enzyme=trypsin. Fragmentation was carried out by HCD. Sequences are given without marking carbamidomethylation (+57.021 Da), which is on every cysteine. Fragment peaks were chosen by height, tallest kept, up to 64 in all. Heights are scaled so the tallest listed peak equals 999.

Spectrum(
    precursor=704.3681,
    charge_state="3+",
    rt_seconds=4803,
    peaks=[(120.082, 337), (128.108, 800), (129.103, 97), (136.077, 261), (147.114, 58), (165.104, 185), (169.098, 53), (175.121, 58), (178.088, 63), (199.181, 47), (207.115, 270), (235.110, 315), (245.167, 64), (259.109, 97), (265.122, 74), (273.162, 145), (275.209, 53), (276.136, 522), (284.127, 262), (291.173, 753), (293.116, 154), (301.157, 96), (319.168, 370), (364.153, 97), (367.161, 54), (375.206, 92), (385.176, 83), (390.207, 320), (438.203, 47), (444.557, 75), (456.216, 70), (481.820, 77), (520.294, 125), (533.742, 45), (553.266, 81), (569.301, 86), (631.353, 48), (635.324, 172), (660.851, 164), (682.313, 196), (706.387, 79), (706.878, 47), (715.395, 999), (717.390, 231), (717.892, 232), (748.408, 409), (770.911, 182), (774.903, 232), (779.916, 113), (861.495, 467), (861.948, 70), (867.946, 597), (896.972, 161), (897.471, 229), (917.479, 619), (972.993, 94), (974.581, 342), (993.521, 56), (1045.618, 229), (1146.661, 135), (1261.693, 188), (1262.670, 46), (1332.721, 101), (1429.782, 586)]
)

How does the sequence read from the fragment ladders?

The 3+ precursor at m/z 704.3681 corresponds to a neutral mass of 2110.082 Da.

Take water plus a proton (19.018) as the start and read the y series from the C-terminus:
y1 147.114: +128.096 = K
y2 275.209: +128.095 = K
y4 520.294: +245.085 = tentatively M + N, order unknown
y5 635.324: +115.030 = D
y6 748.408: +113.084 = L/I
y7 861.495: +113.087 = L/I
y8 974.581: +113.086 = L/I
y9 1045.618: +71.037 = A
y10 1146.661: +101.043 = T
y11 1261.693: +115.032 = D
y12 1332.721: +71.028 = A
y13 1429.782: +97.061 = P
From the final y ion to the full peptide (MH+): 681.31 = unidentified residues

In the b series, reading runs from the N-terminus and begins at a proton (1.007):
b? 319.168: +318.161 = unidentified residues
b? 390.207: +71.039 = A
b? 553.266: +163.059 = Y
b? 682.313: +129.047 = E

So far the sequence reads <gap 318.161>AYEPADTALLLD<gap 245.085>KK, with masses in place of the unread parts. Any L could be I.

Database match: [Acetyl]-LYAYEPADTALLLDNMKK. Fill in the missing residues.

318.161: [Acetyl]-LY, 318.158 by calculation
245.085: NM, 245.083 by calculation
Calculated mass 2110.066 Da; observed 2110.082 Da.

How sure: 0.99
Interpreted peaks: 128.108 [a1]; 129.103 [y1-18]; 136.077 [Imm-Y]; 147.114 [y1]; 169.098 [PA internal]; 207.115 [YA-28 internal]; 235.110 [YA internal]; 265.122 [YE-28 internal]; 275.209 [y2]; 284.127 [PAD internal]; 291.173 [a2]; 293.116 [YE internal]; 301.157 [b2-18]; 319.168 [b2]; 364.153 [AYE internal]; 385.176 [PADT internal]; 390.207 [b3]; 520.294 [y4]; 553.266 [b4]; 569.301 [PADTAL internal]; 631.353 [y11^2]; 635.324 [y5]; 682.313 [b5]; 706.387 [y13-18^2]; 706.878 [y13-17^2]; 715.395 [y13^2]; 748.408 [y6]; 770.911 [y14-18^2]; 779.916 [y14^2]; 861.495 [y7]; 896.972 [y16^2]; 897.471 [y16^2 isotope]; 974.581 [y8]; 1045.618 [y9]; 1146.661 [y10]; 1261.693 [y11]; 1332.721 [y12]; 1429.782 [y13]